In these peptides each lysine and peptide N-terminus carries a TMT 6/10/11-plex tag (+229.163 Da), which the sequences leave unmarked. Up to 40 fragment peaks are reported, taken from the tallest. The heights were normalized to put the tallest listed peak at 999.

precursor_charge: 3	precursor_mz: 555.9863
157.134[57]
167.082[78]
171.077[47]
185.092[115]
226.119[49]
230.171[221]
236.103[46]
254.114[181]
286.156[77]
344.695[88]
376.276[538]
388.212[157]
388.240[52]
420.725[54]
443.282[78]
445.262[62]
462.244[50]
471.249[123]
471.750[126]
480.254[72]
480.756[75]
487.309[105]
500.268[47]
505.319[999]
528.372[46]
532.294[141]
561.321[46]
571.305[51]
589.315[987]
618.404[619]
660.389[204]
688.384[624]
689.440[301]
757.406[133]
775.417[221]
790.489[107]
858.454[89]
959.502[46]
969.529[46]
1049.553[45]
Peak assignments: 505.319 -> y2, 589.315 -> b5, 688.384 -> b6, 618.404 -> y3, 376.276 -> y1, 689.440 -> y4, 775.417 -> b7, 230.171 -> tag ion, 660.389 -> a6, 532.294 -> b4, 757.406 -> b7-H2O, 790.489 -> y5, 487.309 -> y2-H2O, 858.454 -> b8-H2O, 445.262 -> b3, 388.240 -> b2, 571.305 -> b5-H2O, 561.321 -> a5, 959.502 -> b9-H2O
What it could be:
* SAGSGVSTTAIEK (confidence 0.99)
Precursor mass error: +1.2 ppm
Bond coverage: 11 of 12
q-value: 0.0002
Source protein: Short stop, isoform H (shot, A1Z9J3)
Position in protein: 6512-6524
Order not fixed by the main ion series: S1-A2

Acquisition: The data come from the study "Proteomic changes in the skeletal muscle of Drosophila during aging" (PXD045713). Biological source: Drosophila melanogaster. Experimental condition: run type: fraction series; strain: w1118; material: thorax (skeletal muscle), male; mixed conditions: age 1 week and 8 weeks; fraction: 13. Enzyme used for proteolysis: trypsin. Mass spectrometer Orbitrap Fusion, fragmentation HCD.